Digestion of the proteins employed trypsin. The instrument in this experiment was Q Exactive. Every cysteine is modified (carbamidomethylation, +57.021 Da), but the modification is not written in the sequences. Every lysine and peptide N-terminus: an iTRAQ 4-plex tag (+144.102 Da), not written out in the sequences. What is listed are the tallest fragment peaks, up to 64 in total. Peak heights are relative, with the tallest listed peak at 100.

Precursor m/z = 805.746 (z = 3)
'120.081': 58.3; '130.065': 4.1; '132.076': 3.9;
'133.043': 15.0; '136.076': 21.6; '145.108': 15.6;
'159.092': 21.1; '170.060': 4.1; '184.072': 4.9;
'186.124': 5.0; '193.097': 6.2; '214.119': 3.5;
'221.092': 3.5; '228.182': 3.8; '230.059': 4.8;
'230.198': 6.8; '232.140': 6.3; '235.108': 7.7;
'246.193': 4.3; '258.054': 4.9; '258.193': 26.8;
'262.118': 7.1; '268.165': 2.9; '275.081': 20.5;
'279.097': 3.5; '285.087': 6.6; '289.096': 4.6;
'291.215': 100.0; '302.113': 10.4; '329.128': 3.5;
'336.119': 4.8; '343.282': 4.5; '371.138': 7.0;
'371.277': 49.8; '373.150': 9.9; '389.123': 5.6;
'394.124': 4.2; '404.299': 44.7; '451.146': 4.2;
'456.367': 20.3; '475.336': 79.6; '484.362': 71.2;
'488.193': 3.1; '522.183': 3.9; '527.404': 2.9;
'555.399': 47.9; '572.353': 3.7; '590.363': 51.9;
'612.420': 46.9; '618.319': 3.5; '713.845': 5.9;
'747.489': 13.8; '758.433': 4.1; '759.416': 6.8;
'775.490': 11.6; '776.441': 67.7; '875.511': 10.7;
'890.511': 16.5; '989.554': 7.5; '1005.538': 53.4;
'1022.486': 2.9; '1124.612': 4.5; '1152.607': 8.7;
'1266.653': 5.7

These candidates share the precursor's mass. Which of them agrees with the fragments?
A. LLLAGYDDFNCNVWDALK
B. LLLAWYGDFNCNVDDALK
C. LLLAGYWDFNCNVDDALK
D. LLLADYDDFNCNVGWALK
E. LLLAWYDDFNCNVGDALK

Result: A, LLLAGYDDFNCNVWDALK. Series b and y, matched ions: 17 for A, 8 for B, 10 for C, 7 for D and 8 for E.

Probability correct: 99%
Annotated peaks:
120.081,imm(F)
133.043,imm(C(cam))
136.076,imm(Y)
145.108,cleaved tag
159.092,imm(W)
186.124,int. NV-CO
193.097,int. GY-CO
214.119,int. NV
221.092,int. GY
230.198,a1
258.193,b1
262.118,int. FN
275.081,int. NC
279.097,int. YD
291.215,y1
302.113,int. WD
336.119,int. GYD
343.282,a2
371.277,b2
373.150,int. WDA
389.123,int. NCN
394.124,int. YDD
404.299,y2
451.146,int. GYDD
456.367,a3
475.336,y3
484.362,b3
488.193,int. NCNV
527.404,a4
555.399,b4
572.353,y4-H2O
590.363,y4
612.420,b5
747.489,a6
758.433,y5-H2O
759.416,y5-NH3
775.490,b6
776.441,y5
875.511,y6
890.511,b7
989.554,y7
1005.538,b8
1124.612,a9
1152.607,b9
1266.653,b10